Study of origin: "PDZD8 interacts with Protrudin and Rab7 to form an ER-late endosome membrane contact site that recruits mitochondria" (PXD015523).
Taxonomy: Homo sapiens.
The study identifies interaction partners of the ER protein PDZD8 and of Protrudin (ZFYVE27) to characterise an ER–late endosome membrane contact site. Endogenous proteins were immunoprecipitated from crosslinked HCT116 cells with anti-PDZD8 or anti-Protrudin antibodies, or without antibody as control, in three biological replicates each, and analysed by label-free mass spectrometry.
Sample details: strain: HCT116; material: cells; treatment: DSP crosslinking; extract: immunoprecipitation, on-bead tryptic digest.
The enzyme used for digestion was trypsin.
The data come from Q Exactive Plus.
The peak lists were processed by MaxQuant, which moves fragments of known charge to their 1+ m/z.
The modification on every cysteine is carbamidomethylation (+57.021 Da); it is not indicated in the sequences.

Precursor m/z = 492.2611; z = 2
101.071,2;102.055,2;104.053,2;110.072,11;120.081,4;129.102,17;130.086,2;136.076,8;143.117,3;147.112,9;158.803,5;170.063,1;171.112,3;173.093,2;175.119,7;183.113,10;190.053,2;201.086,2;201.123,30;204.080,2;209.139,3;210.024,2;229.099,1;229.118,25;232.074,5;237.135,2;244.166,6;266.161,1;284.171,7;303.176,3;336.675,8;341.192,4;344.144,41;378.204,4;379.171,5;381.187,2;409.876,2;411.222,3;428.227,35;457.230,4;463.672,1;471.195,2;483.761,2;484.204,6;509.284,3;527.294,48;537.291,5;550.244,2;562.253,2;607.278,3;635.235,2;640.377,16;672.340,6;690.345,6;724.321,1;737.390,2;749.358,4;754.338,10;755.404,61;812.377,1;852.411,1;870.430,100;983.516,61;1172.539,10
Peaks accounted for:
| m/z | ion |
|---|---|
| 110.072 | imm. H |
| 129.102 | y1-18 |
| 130.086 | y1-17 |
| 147.112 | y1 |
| 201.123 | a2 |
| 229.118 | b2 |
| 266.161 | y2-18 |
| 284.171 | y2 |
| 341.192 | y3 |
| 344.144 | b3 |
| 378.204 | y7^2+ |
| 381.187 | internal-VSGH |
| 428.227 | y4 |
| 457.230 | b4 |
| 509.284 | y5-18 |
| 527.294 | y5 |
| 640.377 | y6 |
| 737.390 | y7-18 |
| 755.404 | y7 |
| 852.411 | y8-18 |
| 870.430 | y8 |
| 983.516 | p |
First choice: IDDIVSGHK
Est. probability: 0.99
Close rivals: n/a
Monoisotopic mass: 982.5084 Da; Mass error: -0.7 ppm; Matched intensity: 76%; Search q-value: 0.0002; Protein's organism: Homo sapiens; Neutral mass: 982.508 Da